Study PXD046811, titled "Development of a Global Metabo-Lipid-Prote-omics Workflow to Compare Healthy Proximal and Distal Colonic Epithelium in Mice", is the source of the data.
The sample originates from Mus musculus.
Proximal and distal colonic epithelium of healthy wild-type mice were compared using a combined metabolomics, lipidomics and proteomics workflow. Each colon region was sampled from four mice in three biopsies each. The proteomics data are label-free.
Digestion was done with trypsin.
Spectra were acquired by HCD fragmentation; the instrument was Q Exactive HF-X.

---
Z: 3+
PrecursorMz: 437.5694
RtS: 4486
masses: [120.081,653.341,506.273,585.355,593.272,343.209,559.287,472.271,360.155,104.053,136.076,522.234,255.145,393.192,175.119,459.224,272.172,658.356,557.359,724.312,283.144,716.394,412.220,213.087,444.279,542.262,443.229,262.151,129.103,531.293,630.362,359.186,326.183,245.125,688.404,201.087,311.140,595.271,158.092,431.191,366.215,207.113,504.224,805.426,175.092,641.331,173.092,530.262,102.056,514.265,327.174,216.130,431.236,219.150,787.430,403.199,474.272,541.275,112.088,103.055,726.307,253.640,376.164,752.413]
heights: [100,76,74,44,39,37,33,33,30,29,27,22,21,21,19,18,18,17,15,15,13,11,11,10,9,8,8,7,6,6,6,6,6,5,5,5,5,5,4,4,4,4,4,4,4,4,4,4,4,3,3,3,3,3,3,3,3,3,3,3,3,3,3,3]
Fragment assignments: 175.119 y1, 272.172 y2, 343.209 y3, 506.273 y4, 253.640 y4 2+, 653.341 y5, 327.174 y5 2+, 752.413 y6, 412.220 b4, 559.287 b5, 658.356 b6, 805.426 b7, 158.092 y1-NH3, 255.145 y2-NH3, 326.183 y3-NH3, 245.125 y4-NH3 2+, 541.275 b5-H2O, 542.262 b5-NH3, 641.331 b6-NH3, 531.293 a5, 630.362 a6, 213.087 int(PD), 283.144 int(FY-CO), 311.140 int(FY), 360.155 int(PDF), 431.191 int(APDF), 459.224 int(PDFV), 112.088 immonium R-NH3, 120.081 immonium F, 136.076 immonium Y
Candidates, best first:
* KAPDFVFYAPR, 0.99
PTMs: none; Share of listed intensity explained: 63%; Bond coverage: 7 of 10; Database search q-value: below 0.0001; Precursor neutral mass: 1309.686 Da; Order taken from the database: K1-D4
Likely also present: RMALLMAEMSR [z=3] - 262.151 y2, 359.186 b3, 393.192 y3, 472.271 b4, 522.234 y4, 585.355 b5, 593.272 y5, 716.394 b6, 724.312 y6, 787.430 b7